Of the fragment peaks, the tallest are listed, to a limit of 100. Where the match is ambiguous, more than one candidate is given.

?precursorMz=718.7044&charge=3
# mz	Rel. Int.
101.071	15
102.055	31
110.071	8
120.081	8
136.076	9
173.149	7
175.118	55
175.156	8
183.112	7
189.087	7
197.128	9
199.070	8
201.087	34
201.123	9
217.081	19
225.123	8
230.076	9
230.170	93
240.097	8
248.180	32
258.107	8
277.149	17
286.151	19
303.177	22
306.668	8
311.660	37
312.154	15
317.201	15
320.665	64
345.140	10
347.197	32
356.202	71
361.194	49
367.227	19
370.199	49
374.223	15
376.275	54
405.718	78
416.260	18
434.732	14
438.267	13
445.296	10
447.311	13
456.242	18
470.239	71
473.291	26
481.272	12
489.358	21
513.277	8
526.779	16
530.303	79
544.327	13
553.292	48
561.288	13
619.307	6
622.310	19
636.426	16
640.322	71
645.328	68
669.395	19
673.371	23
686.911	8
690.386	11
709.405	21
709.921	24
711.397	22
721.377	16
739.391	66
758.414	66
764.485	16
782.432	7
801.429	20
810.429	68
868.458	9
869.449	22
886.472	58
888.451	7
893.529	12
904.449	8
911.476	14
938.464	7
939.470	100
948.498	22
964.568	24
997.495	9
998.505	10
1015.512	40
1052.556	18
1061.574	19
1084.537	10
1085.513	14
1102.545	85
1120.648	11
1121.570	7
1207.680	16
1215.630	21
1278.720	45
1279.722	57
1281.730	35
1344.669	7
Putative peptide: (tmt)-HADSVAELSEQLDNLQR
Reliability: 70%
Close rivals: (tmt)-HADSVAELSEQIDNLQR - 30%
I/L variants: identical fragment masses.
Peak assignments (best match): 939.470 b7, 230.170 intact tag, 1102.545 y9, 530.303 y4, 405.718 b6 2+, 640.322 b4, 470.239 b7 2+, 810.429 b6, 645.328 y5, 758.414 y6, 739.391 b5, 320.665 b4 2+, 886.472 y7, 175.118 y1, 361.194 b5-H2O 2+, 370.199 b5 2+, 553.292 b3, 1015.512 y8, 311.660 b4-H2O 2+, 201.087 int(AE), 102.055 imm(E), 869.449 y7-NH3, 711.397 a5, 303.177 y2, 1215.630 y10, 367.227 b1, 622.310 b4-H2O, 286.151 y2-NH3, 217.081 int(SE), 456.242 int(LDNL), 1052.556 b8, 416.260 y3, 277.149 b3 2+, 526.779 b8 2+, 721.377 b5-H2O, 101.071 imm(Q), 1085.513 y9-NH3, 911.476 a7, 434.732 y7-H2O 2+, 438.267 b2, 561.288 b9-H2O 2+, 1084.537 y9-H2O, 345.140 int(SEQ), 998.505 y8-H2O M+1, 997.495 y8-H2O, 201.123 int(LS), 868.458 y7-H2O, 230.076 int(DN), 258.107 int(EQ), 513.277 y4-NH3, 110.071 imm(H), 240.097 int(EQ-H2O), 199.070 int(SE-H2O), 1121.570 b9-H2O, 189.087 int(SE-CO), 1344.669 y11, 183.112 int(LS-H2O), 782.432 a6
Probably co-isolated: (tmt)-SGVAEQFLK(tmt), 2+, precursor 718.93. Ions: 374.223 b2, 376.275 y1, 473.291 b3, 489.358 y2, 544.327 b4, 636.426 y3, 673.371 b5, 764.485 y4, 801.429 b6, 893.529 y5, 948.498 b7, 964.568 y6, 1061.574 b8, 1120.648 y8

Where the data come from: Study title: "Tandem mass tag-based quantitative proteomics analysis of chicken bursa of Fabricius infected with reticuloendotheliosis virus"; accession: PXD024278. The sample under study is from Gallus gallus. The sample: strain: specific-pathogen-free chicken; material: bursa of Fabricius; fraction: 5. Enzyme used for proteolysis: trypsin. Instrument = Q Exactive Plus; fragmentation = HCD.